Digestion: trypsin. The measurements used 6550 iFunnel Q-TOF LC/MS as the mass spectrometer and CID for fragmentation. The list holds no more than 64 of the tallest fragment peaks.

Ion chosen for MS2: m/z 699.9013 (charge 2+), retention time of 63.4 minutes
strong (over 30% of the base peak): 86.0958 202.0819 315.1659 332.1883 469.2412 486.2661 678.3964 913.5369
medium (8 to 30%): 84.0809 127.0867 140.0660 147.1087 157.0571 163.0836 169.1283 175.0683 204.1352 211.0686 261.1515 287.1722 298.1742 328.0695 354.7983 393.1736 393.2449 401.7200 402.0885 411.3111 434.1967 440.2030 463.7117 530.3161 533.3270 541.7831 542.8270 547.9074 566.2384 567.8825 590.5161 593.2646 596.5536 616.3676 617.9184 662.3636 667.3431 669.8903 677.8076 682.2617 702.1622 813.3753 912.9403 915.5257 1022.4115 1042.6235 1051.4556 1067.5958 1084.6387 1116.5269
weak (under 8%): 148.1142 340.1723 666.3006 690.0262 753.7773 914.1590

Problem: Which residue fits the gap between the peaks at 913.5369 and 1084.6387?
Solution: That is a gap of 171.1018, so it matches lysine (K) with carbamylation (residue mass 171.1008).

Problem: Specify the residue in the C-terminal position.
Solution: K = lysine.

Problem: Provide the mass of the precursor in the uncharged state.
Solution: Using (m/z − 1.00728) × 2, the mass is 1397.788 Da.

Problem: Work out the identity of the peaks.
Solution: 204.1352 -> y(2) +GK; 261.1515 -> y(3) +G; 616.3676 -> y(6) +LEL; 913.5369 -> y(9) +PVT; 1084.6387 -> y(10) +K(+43.01); 542.8270 -> y(10)(2+); 202.0819 -> b(2) +SN; 315.1659 -> b(3) +L; 486.2661 -> b(4) +K(+43.01); 1067.5958 -> y(10)-NH3; 469.2412 -> b(4)-NH3; 287.1722 -> a(3); 298.1742 -> int. PVT; 84.0809 -> immonium K-NH3; 86.0958 -> immonium L/I

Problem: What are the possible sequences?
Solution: SNLK(+43.01)PVTLELGGK
Chance of being right: 90%
Lower-ranked matches: none

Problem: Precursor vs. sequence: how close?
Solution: The m/z calculates to 699.9012, so the error is +0.2 ppm.

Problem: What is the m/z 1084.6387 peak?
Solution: Ion y(10) is the peak at m/z 1084.6387: the last 10 residues (KPVTLELGGK), charge 1+.

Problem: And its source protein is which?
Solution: aldehyde dehydrogenase (NAD(+)) (L484_014994, W9RMT5, Morus notabilis), residues 305 to 317 (other genes whose proteins hold it: 1).

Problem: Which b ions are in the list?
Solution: b2, b3 and b4.